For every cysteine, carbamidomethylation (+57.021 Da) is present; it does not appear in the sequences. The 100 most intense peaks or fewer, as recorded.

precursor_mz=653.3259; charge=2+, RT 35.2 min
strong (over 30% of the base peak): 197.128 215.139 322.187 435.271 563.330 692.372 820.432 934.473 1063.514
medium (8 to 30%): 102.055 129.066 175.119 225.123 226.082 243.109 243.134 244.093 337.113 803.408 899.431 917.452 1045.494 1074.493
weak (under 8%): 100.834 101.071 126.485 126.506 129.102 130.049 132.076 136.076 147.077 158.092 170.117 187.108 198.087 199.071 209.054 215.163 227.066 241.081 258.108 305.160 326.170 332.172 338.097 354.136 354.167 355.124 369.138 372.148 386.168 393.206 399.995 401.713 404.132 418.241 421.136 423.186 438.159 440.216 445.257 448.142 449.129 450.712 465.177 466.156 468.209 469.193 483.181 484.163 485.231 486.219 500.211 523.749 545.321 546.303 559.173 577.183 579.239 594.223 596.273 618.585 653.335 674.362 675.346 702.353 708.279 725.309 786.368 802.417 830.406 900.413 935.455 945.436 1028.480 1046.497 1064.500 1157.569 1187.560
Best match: EIENQEQIFR - 99%
Formula: C56H88N16O20
Calculated mass: 1304.6361 Da
Precursor error: +0.9 ppm
Backbone bonds with an ion: 8 of 9
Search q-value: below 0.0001
Source protein: WW domain-containing protein (SMACR_12886, A0A8S8ZYV8)
Precursor neutral mass: 1304.637 Da
Order taken from the database: E1-I2
Peaks accounted for: 175.12 is y1; 322.19 is y2; 435.27 is y3; 563.33 is y4; 692.37 is y5; 820.43 is y6; 934.47 is y7; 1063.51 is y8; 243.13 is b2; 486.22 is b4; 158.09 is y1-NH3; 305.16 is y2-NH3; 418.24 is y3-NH3; 545.32 is y4-H2O; 546.30 is y4-NH3; 674.36 is y5-H2O; 675.35 is y5-NH3; 802.42 is y6-H2O; 803.41 is y6-NH3; 401.71 is y6-H2O++; 917.45 is y7-NH3; 523.75 is y8-NH3++; 225.12 is b2-H2O; 354.17 is b3-H2O; 468.21 is b4-H2O; 469.19 is b4-NH3; 596.27 is b5-H2O; 725.31 is b6-H2O; 102.06 is a1; 215.14 is a2; 226.08 is internal-EN-H2O; 243.11 is internal-NQ; 244.09 is internal-EN; 258.11 is internal-QE; 372.15 is internal-ENQ; 386.17 is internal-QEQ; 485.23 is internal-IENQ; 500.21 is internal-NQEQ; 101.07 is imm Q

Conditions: Species: Sordaria macrospora. Experimental condition: strain: R19027 (wild type); genotype: wild type; genome: PRJNA391581; material: mycelium; time: 7 days; medium: BMM liquid medium; method: trypsin digestion, pH 8. Proteins were digested with trypsin.